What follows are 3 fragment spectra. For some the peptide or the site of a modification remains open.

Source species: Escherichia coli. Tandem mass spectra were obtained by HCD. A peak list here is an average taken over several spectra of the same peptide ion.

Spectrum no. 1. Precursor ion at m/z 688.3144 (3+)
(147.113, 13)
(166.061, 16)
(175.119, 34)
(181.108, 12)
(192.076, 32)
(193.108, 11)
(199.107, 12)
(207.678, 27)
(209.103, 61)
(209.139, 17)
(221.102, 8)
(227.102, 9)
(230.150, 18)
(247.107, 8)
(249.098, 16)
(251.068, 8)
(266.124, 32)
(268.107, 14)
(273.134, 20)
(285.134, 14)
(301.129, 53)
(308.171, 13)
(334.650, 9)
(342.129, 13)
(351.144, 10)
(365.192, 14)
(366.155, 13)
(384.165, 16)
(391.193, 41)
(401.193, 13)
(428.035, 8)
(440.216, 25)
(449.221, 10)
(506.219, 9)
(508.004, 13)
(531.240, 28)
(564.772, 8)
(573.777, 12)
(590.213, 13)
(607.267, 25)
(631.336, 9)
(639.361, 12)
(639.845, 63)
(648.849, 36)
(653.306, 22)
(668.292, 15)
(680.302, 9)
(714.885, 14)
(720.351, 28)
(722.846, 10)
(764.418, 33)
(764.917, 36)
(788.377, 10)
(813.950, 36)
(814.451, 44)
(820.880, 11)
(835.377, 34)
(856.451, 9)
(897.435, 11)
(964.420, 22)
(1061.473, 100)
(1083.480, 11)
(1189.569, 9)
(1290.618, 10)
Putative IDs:
1) HYM[Carbamidomethyl]FHTKPEDLTDSER, probability 0.50
2) HYMFH[Carbamidomethyl]TKPEDLTDSER, probability 0.45
The site of the modification is ambiguous.
Peak annotations for the leading candidate: {"175.119": "y1", "273.134": "a2", "301.129": "b2", "342.129": "internal PED", "391.193": "y3", "506.219": "y4", "531.240": "y9^2", "607.267": "y5", "720.351": "y6", "835.377": "y7", "964.420": "y8", "1061.473": "y9", "1189.569": "y10", "1290.618": "y11"}

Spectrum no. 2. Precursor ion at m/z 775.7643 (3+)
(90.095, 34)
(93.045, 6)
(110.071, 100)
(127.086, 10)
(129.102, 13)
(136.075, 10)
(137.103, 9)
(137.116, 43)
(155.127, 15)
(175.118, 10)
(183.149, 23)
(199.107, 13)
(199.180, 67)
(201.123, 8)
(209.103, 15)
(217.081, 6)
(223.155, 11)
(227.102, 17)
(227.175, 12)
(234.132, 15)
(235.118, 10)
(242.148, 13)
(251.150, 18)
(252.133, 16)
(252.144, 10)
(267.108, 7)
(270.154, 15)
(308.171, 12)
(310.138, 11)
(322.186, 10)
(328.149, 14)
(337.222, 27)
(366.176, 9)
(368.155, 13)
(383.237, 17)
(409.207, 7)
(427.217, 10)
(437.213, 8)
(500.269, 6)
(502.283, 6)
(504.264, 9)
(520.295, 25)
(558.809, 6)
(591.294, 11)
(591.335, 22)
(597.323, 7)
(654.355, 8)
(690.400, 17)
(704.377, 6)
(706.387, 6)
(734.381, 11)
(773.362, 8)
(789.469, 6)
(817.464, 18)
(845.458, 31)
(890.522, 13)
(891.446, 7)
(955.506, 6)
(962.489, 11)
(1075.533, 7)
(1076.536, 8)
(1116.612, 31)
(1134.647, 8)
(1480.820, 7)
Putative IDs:
1) LIDK[Label:13C(6)15N(2)]TEHPGPLPETVVAHLDK[Label:13C(6)15N(2)], probability 0.99
PTMs: a heavy SILAC label on K4 and a heavy SILAC label on K21 | Elemental formula: C92[13C]12H169N23[15N]4O32
Peak annotations: {"110.071": "Imm-H", "137.116": "y1-H2O", "155.127": "y1", "199.107": "internal PE-CO", "199.180": "a2", "201.123": "internal TV", "209.103": "internal AH", "223.155": "internal HL-CO", "227.102": "internal PE", "227.175": "b2", "235.118": "internal HP", "251.150": "internal HL", "252.133": "internal PGP", "252.144": "y2-H2O", "267.108": "internal EH", "270.154": "y2", "308.171": "internal VAH", "310.138": "internal PET-H2O", "322.186": "internal AHL", "328.149": "internal PET", "366.176": "internal HLD", "368.155": "internal TEH", "383.237": "y3", "427.217": "internal PETV", "437.213": "internal AHLD", "500.269": "b9^2", "502.283": "y4-H2O", "504.264": "internal K[Label:13C(6)15N(2)]TEH", "520.295": "y4", "558.809": "y10^2", "591.335": "y5", "597.323": "internal PETVVA", "690.400": "y6", "789.469": "y7", "817.464": "a7", "845.458": "b7", "890.522": "y8", "1116.612": "y10", "1480.820": "y14"}

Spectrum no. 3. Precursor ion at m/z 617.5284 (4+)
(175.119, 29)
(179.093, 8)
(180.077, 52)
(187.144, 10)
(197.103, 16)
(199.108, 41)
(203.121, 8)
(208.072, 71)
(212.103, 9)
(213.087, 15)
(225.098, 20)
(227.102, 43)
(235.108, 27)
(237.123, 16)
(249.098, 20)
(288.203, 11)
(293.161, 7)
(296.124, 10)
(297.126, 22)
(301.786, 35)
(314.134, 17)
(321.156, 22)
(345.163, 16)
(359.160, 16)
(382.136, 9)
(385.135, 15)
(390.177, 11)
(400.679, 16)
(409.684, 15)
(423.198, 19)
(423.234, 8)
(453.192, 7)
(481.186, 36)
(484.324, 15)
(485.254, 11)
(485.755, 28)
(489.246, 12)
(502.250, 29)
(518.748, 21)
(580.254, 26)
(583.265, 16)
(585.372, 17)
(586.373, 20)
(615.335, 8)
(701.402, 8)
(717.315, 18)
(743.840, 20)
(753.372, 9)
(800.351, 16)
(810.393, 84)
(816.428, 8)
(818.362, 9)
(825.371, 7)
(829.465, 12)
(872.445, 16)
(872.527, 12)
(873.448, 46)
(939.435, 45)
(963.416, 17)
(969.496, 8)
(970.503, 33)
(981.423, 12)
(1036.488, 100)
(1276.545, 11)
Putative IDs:
1) SHIC[Pyro-carbamidomethyl]VHTYPESHPEGGLC[Carbamidomethyl]TFR, probability 0.99
PTMs: cyclised carbamidomethylation on C4 and carbamidomethylation on C18
Peak annotations: {"175.119": "y1", "197.103": "a2", "199.108": "internal PE-CO", "225.098": "b2", "227.102": "internal PE", "296.124": "internal PES-H2O", "314.134": "internal PES", "359.160": "b6^2", "400.679": "b7-H2O^2", "409.684": "b7^2", "423.234": "y3", "453.192": "a4", "481.186": "b4", "518.748": "y9^2", "580.254": "b5", "583.265": "y4", "717.315": "b6", "743.840": "y13^2", "753.372": "y6", "800.351": "b7-H2O", "810.393": "y7", "818.362": "b7", "825.371": "y14^2", "939.435": "y8", "963.416": "b8-H2O", "981.423": "b8", "1036.488": "y9", "1276.545": "b11-H2O"}